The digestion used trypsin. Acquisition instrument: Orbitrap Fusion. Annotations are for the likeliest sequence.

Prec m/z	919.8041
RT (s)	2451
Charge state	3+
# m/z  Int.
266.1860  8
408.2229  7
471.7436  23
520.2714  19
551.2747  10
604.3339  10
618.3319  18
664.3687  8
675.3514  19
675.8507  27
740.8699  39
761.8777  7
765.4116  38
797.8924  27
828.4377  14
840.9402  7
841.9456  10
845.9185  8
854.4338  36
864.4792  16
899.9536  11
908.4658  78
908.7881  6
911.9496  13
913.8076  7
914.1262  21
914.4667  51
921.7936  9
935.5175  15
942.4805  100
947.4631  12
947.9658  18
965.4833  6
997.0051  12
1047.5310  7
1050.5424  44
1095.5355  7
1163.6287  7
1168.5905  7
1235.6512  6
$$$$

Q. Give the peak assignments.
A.
408.22	internal-NPPV
471.74	b9++
520.27	b10++
618.33	b12++
664.37	y5
675.35	b13++
675.85	b13++ 13C
740.87	b14++
761.88	y13++
765.41	y6
797.89	b15++
828.44	b8
845.92	b16-NH3++
854.43	b16++
864.48	y7
899.95	y16-NH3++
908.47	y16++
911.95	b17++
913.81	prec-H2O+++
914.13	prec-NH3+++
914.47	prec-NH3+++ 13C
935.52	y8
942.48	b9
947.46	b18++
947.97	b18++ 13C
965.48	y17++
997.01	b19++
1047.53	b20++
1050.54	y9
1163.63	y10
1235.65	b12

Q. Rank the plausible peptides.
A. TRPLTAGMNPPVNMNIDAVTLQFEK, 99%

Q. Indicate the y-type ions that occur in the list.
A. y5, y6, y7, y8, y9, y10, y13, y16 and y17.

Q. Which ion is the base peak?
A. It is b9 at m/z 942.4805: the first 9 residues (TRPLTAGMN), charge 1+.

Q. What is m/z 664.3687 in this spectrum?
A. Identity of m/z 664.3687: y5 - the last 5 residues (LQFEK), charge 1+.